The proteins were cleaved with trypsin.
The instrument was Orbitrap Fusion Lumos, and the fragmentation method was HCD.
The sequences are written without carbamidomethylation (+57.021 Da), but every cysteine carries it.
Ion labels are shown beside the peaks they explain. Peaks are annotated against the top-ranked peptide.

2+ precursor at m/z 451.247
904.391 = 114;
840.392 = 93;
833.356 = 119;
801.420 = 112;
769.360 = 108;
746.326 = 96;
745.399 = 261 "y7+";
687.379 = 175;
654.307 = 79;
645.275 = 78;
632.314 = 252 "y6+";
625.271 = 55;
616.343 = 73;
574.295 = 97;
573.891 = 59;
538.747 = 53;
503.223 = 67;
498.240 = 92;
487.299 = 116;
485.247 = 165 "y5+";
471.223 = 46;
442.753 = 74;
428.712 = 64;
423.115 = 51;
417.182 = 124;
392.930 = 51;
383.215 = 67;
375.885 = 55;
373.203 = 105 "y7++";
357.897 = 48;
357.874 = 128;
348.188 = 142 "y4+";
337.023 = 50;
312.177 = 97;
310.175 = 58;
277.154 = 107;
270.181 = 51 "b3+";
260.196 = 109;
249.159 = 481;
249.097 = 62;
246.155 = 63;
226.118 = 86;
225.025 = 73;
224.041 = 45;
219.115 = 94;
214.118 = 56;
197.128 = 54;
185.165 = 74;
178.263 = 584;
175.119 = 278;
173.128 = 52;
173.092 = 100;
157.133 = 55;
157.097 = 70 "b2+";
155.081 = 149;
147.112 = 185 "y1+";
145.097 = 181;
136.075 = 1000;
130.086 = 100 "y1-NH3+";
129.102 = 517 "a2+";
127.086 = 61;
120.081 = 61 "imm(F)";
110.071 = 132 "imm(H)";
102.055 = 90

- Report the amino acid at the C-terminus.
  K, that is, lysine.

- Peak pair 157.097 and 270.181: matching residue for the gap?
  The step is 113.084; leucine or isoleucine (L/I) has residue mass 113.084 and matches it.

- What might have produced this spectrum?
  GVLFHSGGK
Reliability: near certain
Likely interfering peptide: YLATASTM(ox)DHAR (3+), giving 175.12 [y1+] | 246.16 [y2+] | 277.15 [b2+] | 383.22 [y3+] | 498.24 [y4+] | 645.28 [y5+] | 746.33 [y6+] | 833.36 [y7+] | 904.39 [y8+]